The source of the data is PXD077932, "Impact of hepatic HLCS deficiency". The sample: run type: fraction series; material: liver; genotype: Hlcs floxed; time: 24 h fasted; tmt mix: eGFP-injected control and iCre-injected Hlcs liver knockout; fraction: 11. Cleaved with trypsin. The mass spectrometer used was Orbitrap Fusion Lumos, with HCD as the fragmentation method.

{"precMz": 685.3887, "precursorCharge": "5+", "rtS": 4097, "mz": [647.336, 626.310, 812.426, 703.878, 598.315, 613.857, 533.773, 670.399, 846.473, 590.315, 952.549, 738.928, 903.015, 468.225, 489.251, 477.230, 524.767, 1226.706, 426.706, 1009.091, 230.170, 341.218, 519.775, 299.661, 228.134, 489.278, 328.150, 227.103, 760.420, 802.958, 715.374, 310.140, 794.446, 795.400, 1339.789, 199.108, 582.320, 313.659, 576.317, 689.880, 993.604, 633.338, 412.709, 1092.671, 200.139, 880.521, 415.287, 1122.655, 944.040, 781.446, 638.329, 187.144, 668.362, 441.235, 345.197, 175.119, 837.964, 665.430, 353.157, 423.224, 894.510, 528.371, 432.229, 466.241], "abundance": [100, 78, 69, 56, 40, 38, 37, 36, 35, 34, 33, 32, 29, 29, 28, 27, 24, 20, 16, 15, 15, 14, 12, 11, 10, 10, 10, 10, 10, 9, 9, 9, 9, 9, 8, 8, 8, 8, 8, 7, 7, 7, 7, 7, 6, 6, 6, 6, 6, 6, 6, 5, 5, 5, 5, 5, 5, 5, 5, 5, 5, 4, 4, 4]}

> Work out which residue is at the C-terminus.
Residue: arginine (R).

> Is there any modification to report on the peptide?
Yes. To report: a TMT 6/10/11-plex tag on the N-terminus and a TMT 6/10/11-plex tag on K20.

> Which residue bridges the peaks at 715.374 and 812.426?
The residue mass of proline (P) is 97.053, which matches the gap of 97.052.

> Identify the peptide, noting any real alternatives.
[TMT6plex]-DSGHPETLINLIVLSQHLGK[TMT6plex]PPEVTNR, probability 0.99

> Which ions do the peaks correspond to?
647.336 = b10^2, 626.310 = b4, 812.426 = y7, 703.878 = b11^2, 598.315 = a4, 613.857 = y9^2, 533.773 = b8^2, 670.399 = y10^2, 846.473 = y13^2, 590.315 = b9^2, 952.549 = y15^2, 738.928 = y11^2, 903.015 = y14^2, 468.225 = b7-H2O^2, 489.251 = b3, 477.230 = b7^2, 524.767 = b8-H2O^2, 1226.706 = y9, 426.706 = b6^2, 1009.091 = y16^2, 230.170 = tag ion, 341.218 = int(LIN), 228.134 = int(IN), 489.278 = y4, 328.150 = int(PET), 227.103 = int(PE), 760.420 = b12^2, 802.958 = y12^2, 715.374 = y6, 310.140 = int(PET-H2O), 794.446 = y12-NH3^2, 795.400 = y7-NH3, 1339.789 = y10, 199.108 = int(PE-CO), 313.659 = b4^2, 200.139 = int(IN-CO), 415.287 = int(GK[TMT6plex]), 1122.655 = y18^2, 944.040 = y15-NH3^2, 638.329 = b10-H2O^2, 668.362 = int(PETLIN), 441.235 = int(PETL), 345.197 = b1, 175.119 = y1, 837.964 = y13-NH3^2, 665.430 = int(HLGK[TMT6plex]), 353.157 = int(SQH), 423.224 = int(PPEV), 894.510 = y14-NH3^2, 528.371 = int(LGK[TMT6plex]), 432.229 = b2, 466.241 = int(LSQH)

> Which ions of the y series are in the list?
y1, y4, y6, y7, y9, y10, y11, y12, y13, y14, y15, y16 and y18.

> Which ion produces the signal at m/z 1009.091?
The peak at m/z 1009.091 is assigned to y16^2, which represents the last 16 residues (IVLSQHLGKPPEVTNR), charge 2+.

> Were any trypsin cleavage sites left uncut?
No, none.

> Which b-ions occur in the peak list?
b1, b2, b3, b4, b6, b7, b8, b9, b10, b11 and b12.